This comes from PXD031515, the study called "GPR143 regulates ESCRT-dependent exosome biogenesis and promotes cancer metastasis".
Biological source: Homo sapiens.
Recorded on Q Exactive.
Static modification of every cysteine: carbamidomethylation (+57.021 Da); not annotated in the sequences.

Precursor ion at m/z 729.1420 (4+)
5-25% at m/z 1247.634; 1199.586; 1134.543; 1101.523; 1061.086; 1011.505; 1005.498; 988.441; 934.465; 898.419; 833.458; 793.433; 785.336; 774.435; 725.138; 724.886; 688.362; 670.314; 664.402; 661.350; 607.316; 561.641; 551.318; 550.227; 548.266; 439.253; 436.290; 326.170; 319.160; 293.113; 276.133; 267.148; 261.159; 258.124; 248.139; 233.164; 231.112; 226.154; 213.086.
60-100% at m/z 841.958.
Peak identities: 319.160 -> y3; 548.266 -> y5; 661.350 -> y6; 774.435 -> y7; 934.465 -> y8; 1134.543 -> y10; 1247.634 -> y11; 688.362 -> y12++; 793.433 -> y14++; 841.958 -> y15++; 561.641 -> y15+++; 1061.086 -> y19++; 276.133 -> b2; 258.124 -> b2-H2O; 550.227 -> b4-H2O; 988.441 -> b8-NH3; 1101.523 -> b9-NH3; 607.316 -> b10-H2O++; 248.139 -> a2; 724.886 -> parent-NH3++++; 213.086 -> int. PD; 226.154 -> int. PK; 293.113 -> int. YE; 326.170 -> int. PDL; 436.290 -> int. PPLK; 439.253 -> int. PDLL; 551.318 -> int. PKPDL; 664.402 -> int. PKPDLL; 725.138 -> parent-NH3++++ isotope
Peptide call: QFYEPKPDLLPPLKLEACILTQGDK
Confidence in the match: 0.99
Other possibilities: none
PTMs: only the fixed ones | Formula: C134H213N31O39S | Precursor error: +1.1 ppm | Protein's organism: Homo sapiens | Observed mass: 2912.539 Da | Residues whose order the peaks leave open: Q1-F2, Y3-K6, P7-L10, P12-L13, E16-A17, T21-Q22, G23-K25